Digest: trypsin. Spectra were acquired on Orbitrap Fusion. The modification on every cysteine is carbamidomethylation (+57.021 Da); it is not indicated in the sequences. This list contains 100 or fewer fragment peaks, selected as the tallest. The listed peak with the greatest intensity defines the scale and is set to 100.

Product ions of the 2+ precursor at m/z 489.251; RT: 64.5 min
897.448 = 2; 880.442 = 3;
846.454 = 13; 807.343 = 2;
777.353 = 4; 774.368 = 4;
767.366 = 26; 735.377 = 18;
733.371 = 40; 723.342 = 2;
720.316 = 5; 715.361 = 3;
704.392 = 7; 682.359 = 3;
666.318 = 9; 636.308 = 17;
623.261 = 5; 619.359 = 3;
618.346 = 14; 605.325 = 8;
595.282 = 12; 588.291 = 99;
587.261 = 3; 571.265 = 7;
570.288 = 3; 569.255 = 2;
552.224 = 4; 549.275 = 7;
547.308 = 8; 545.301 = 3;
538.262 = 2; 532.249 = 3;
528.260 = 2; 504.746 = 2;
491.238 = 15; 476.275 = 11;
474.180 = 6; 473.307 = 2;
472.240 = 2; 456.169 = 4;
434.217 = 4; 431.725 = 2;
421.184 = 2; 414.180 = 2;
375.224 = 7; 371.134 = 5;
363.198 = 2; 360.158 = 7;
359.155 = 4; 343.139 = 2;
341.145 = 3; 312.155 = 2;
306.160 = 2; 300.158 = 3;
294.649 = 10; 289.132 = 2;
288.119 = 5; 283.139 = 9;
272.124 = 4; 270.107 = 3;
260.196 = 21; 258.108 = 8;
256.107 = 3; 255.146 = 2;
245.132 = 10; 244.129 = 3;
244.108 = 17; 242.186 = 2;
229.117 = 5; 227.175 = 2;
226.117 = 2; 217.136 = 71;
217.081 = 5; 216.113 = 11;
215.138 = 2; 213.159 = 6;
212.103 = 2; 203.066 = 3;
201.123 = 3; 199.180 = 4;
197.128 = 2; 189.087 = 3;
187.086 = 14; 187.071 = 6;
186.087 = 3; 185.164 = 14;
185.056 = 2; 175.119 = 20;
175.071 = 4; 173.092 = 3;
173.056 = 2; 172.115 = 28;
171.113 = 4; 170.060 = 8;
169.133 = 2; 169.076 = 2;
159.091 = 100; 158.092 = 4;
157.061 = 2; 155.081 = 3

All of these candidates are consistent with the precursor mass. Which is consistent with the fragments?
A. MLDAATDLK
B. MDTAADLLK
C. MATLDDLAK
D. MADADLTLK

A: MLDAATDLK.

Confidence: 99%
Identified fragments: a2+ (217.14); internal-AAT-H2O (226.12); y2-H2O+ (242.19); internal-AAT (244.13); b2+ (245.13); internal-DAA (258.11); y2+ (260.20); internal-ATD-H2O (270.11); internal-ATD (288.12); internal-LDA (300.16); internal-DAAT (359.16); b3+ (360.16); y3+ (375.22); y4+ (476.28); y5+ (547.31); y6+ (618.35); y7-H2O+ (715.36); y7+ (733.37); y8+ (846.45)
Probable second peptide in the scan: DSWPGQMR [z=2] - y1+ (175.12); b2+ (203.07); y2+ (306.16); y3+ (434.22); y4+ (491.24); y5+ (588.29); y6+ (774.37)